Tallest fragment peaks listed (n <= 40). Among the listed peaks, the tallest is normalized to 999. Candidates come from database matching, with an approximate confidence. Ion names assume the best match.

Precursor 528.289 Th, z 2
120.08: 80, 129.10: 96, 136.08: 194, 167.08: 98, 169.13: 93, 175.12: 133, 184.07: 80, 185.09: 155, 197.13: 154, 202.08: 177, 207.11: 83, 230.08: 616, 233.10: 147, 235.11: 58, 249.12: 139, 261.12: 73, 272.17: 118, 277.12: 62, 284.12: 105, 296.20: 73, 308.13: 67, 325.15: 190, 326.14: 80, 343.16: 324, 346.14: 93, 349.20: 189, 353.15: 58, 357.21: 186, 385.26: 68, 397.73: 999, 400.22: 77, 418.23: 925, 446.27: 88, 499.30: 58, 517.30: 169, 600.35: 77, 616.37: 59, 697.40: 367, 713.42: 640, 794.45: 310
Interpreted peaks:
m/z 129.10: y1-H2O
m/z 167.08: internal PS-H2O
m/z 169.13: internal PV-CO
m/z 185.09: internal PS
m/z 197.13: internal PV
m/z 202.08: a2
m/z 230.08: b2
m/z 296.20: internal PVV
m/z 325.15: b3-H2O
m/z 326.14: b3-NH3
m/z 343.16: b3
m/z 357.21: y7++
m/z 400.22: y4-H2O
m/z 418.23: y4
m/z 517.30: y5
m/z 616.37: y6
m/z 713.42: y7
Ranking:
1. NDLPVVPSSK	high
Formula: C46H78N12O16; Backbone bonds with an ion: 5 of 9; Protein match: Tyrosine-protein phosphatase non-receptor type 13 (PTPN13, Q12923); Position in protein: 1965-1974; Neutral mass: 1054.563 Da; Order taken from the database: N1-D2, P7-K10

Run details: Sample source (organism): Homo sapiens. Enzymatic digestion was performed using trypsin. The fragments were produced by HCD.